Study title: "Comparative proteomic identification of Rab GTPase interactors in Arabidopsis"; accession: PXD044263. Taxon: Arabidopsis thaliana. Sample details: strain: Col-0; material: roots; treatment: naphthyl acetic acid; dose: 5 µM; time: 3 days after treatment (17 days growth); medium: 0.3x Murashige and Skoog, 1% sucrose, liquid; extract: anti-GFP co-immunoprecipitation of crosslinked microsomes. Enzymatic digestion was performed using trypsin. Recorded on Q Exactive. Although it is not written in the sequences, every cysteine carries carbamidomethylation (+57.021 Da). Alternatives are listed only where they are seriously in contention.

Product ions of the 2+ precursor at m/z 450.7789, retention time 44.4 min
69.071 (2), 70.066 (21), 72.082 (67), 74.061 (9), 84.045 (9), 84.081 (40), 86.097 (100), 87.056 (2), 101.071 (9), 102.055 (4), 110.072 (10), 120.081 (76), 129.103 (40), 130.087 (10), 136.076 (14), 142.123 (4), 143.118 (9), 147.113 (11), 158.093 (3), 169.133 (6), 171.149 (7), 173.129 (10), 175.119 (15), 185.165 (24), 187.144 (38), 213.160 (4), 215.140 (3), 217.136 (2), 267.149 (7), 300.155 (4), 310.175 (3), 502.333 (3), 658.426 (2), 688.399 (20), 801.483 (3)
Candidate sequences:
  VLGEILTR 0.95
Mods: none | Chemical formula: C40H73N11O12 | Precursor mass error: -0.9 ppm | Explained intensity: 52% | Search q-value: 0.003 | Neutral mass: 899.543 Da
Marked peaks: y1 = 175.12; y4 = 502.33; y6 = 688.40; y7 = 801.48; b2 = 213.16; y1-NH3 = 158.09; a2 = 185.17; internal LT-CO = 187.14; internal LT = 215.14; internal LGE = 300.16; V immonium = 72.08; T immonium = 74.06; E-H2O immonium = 84.05; L/I immonium = 86.10; E immonium = 102.06